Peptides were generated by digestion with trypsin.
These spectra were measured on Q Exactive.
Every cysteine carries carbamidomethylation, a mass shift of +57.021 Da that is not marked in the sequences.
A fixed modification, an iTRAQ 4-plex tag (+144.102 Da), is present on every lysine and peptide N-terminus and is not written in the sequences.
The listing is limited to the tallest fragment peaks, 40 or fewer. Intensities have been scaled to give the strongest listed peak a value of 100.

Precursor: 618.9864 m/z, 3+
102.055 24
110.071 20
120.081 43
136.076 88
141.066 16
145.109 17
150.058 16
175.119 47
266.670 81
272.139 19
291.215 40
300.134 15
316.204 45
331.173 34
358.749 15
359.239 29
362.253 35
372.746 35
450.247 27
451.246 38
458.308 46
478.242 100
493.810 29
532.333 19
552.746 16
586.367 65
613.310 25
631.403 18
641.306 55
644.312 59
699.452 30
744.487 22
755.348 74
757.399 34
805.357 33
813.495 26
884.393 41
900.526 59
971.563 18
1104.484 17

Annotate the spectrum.
E immonium at 102.055; F immonium at 120.081; Y immonium at 136.076; cleaved tag at 145.109; y1+ at 175.119; b2+ at 331.173; y3+ at 359.239; a3+ at 450.247; y4+ at 458.308; b3+ at 478.242; y5+ at 586.367; precursor-NH3+++ at 613.310; b4+ at 641.306; y6+ at 699.452; b5+ at 755.348; y7+ at 813.495; b6+ at 884.393; y8+ at 900.526; y9+ at 971.563

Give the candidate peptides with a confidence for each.
1. GEFYNEASNLQVAIR [secure]

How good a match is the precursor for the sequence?
m/z (calc) = 618.9871; error = -1.1 ppm.

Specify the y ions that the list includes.
y1, y3, y4, y5, y6, y7, y8 and y9.

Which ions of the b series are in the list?
b2, b3, b4, b5 and b6.

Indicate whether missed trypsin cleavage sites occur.
No missed sites.